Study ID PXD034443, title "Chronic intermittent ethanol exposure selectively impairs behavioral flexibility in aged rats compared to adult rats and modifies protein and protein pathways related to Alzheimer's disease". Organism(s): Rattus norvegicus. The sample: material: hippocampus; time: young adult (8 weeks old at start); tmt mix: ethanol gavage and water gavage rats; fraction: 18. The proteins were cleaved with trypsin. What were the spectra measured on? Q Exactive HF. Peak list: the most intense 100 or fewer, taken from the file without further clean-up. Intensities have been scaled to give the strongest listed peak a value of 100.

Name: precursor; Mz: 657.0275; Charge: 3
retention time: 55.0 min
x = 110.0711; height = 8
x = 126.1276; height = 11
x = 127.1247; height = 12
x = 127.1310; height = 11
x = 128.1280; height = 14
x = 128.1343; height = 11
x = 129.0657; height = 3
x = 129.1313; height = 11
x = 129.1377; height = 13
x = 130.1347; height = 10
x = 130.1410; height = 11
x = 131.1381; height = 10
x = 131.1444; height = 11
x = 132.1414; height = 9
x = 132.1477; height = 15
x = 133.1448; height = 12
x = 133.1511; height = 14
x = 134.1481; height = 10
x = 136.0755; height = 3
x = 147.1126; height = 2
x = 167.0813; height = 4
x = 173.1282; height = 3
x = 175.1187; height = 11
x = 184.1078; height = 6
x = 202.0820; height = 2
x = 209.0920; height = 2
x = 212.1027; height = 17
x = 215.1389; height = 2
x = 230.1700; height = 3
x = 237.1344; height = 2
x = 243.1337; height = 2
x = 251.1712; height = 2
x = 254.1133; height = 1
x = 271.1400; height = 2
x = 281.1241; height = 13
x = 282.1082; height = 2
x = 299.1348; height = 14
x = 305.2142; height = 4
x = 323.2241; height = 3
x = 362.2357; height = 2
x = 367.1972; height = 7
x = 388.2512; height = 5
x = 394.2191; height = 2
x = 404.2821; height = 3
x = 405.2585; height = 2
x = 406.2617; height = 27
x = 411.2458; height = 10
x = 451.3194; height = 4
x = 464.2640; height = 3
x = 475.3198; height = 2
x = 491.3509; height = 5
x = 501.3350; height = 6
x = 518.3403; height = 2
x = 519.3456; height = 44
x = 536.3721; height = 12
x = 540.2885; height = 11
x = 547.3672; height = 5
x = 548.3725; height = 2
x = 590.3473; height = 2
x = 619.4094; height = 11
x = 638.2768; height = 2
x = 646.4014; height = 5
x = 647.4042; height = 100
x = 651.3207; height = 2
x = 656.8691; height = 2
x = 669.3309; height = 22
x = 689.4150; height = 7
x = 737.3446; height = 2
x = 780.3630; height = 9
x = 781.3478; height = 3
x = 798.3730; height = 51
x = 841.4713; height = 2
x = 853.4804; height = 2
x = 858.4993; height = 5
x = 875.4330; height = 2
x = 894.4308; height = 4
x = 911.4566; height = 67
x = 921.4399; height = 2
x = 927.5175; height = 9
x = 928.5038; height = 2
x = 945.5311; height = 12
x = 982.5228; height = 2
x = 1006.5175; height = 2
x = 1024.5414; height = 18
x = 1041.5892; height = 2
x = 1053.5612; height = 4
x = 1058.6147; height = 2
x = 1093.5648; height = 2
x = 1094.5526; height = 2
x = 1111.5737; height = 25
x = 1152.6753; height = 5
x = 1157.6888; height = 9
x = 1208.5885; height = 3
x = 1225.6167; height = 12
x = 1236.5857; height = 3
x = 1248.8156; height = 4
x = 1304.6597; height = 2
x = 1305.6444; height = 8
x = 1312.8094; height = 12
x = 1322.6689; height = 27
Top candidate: (tmtpro)-TLQPNSLLEEEHVR
Posterior probability: 99%
Modifications: a TMTpro tag on the N-terminus
Chemical formula: C79[13C]7H142N22[15N]2O28
Calculated monoisotopic mass: 1968.0601 Da
Mass error: +0.3 ppm
Cleavages seen: 12 of 13
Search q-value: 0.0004
Peak assignments: 110.0711 imm H | 126.1276 tag reporter | 127.1247 tag reporter | 127.1310 tag reporter | 128.1280 tag reporter | 128.1343 tag reporter | 129.1313 tag reporter | 129.1377 tag reporter | 130.1347 tag reporter | 130.1410 tag reporter | 131.1381 tag reporter | 131.1444 tag reporter | 132.1414 tag reporter | 132.1477 tag reporter | 133.1448 tag reporter | 133.1511 tag reporter | 134.1481 tag reporter | 175.1187 y1 | 184.1078 int. PN-CO | 202.0820 int. NS | 212.1027 int. PN | 215.1389 int. LE-CO | 237.1344 int. HV | 243.1337 int. LE | 281.1241 int. PNS-H2O | 299.1348 int. PNS | 305.2142 cleaved tag | 394.2191 y3-NH3 | 406.2617 b1 | 411.2458 y3 | 491.3509 a2 | 501.3350 b2-H2O | 519.3456 b2 | 540.2885 y4 | 619.4094 a3 | 647.4042 b3 | 651.3207 y5-H2O | 669.3309 y5 | 780.3630 y6-H2O | 781.3478 y6-NH3 | 798.3730 y6 | 841.4713 b5-NH3 | 858.4993 b5 | 894.4308 y7-NH3 | 911.4566 y7 | 927.5175 b6-H2O | 928.5038 b6-NH3 | 945.5311 b6 | 1024.5414 y8 | 1041.5892 b7-NH3 | 1058.6147 b7 | 1093.5648 y9-H2O | 1094.5526 y9-NH3 | 1111.5737 y9 | 1208.5885 y10-NH3 | 1225.6167 y10 | 1304.6597 y11-H2O | 1305.6444 y11-NH3 | 1322.6689 y11